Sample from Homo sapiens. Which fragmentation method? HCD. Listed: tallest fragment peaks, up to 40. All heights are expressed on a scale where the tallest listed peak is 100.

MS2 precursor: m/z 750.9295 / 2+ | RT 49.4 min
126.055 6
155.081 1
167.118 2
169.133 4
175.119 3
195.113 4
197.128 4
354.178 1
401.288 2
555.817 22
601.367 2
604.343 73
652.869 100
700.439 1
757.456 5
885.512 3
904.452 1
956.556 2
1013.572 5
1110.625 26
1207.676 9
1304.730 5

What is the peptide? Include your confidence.
PVPPPGAQGVAELLR
Match confidence: 99%

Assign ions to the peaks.
155.081 internal-PG, 167.118 internal-PP-CO, 169.133 a2, 175.119 y1, 195.113 internal-PP, 197.128 b2, 354.178 internal-PGAQ, 401.288 y3, 555.817 y11^2, 601.367 y5, 604.343 y12^2, 652.869 y13^2, 700.439 y6, 757.456 y7, 885.512 y8, 956.556 y9, 1013.572 y10, 1110.625 y11, 1207.676 y12, 1304.730 y13

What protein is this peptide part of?
Malonyl-CoA-acyl carrier protein transacylase, mitochondrial (MCAT, Q8IVS2), residues 26 to 40.

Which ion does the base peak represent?
At m/z 652.869: y13^2, corresponding to the last 13 residues (PPPGAQGVAELLR), charge 2+.

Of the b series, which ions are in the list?
b2.

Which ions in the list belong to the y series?
y1, y3, y5, y6, y7, y8, y9, y10, y11, y12 and y13.